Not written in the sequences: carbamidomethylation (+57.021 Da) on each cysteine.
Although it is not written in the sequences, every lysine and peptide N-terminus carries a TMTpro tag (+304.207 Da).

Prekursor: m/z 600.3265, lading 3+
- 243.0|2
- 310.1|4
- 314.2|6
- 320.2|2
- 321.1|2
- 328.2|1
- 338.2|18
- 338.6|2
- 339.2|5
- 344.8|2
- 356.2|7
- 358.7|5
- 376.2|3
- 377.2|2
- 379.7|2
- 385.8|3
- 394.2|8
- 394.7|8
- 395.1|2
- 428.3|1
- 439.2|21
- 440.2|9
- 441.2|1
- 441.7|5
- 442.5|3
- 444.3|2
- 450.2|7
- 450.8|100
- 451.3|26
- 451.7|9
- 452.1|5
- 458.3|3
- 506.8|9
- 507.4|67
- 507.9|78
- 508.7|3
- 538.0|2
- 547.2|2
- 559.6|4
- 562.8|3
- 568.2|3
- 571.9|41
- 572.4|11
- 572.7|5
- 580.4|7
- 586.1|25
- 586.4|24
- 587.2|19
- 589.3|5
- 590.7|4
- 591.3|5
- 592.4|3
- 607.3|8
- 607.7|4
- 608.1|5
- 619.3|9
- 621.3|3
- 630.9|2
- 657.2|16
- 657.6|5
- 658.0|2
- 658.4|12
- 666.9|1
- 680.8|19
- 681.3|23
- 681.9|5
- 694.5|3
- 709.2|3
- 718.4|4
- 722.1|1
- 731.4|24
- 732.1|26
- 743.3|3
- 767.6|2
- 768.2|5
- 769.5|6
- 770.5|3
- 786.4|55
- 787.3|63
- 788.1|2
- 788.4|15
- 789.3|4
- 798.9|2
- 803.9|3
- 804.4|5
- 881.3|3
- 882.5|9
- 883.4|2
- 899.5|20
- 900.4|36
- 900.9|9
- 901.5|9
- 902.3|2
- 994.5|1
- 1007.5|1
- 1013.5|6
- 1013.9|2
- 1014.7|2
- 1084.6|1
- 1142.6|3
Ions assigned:
- y2+, 338.2
- y3+, 439.2
- y4+, 586.1
- y5+, 657.2
- y6+, 786.4
- y7+, 899.5
- y8++, 506.8
- b1+, 376.2
- b6+, 787.3
- b7+, 900.4
- b8+, 1013.5
- b9+, 1142.6
- b9++, 571.9
- b11++, 681.3
- b12++, 731.4
- y4-H2O+, 568.2
- b4+ or y11++, 619.3
- b7-H2O+ or y7-NH3+, 882.5
- y3+ iso1, 440.2
Rank 1: AGEGPALIEAFTYR (99%)
Modifications: only the fixed ones
Chemical formula: C76[13C]7H128N18[15N]2O24
Calculated mass: 1797.9586 Da
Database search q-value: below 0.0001
Precursor neutral mass: 1797.958 Da
Order not shown by the fragments: G2-A6, Y13-R14

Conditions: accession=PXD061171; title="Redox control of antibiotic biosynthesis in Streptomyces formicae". The sample analysed here came from Streptomyces formicae. The digesting enzyme was trypsin. Run on Orbitrap Eclipse, fragmented with CID. Low-resolution MS/MS; allow 0.5 m/z on fragment masses.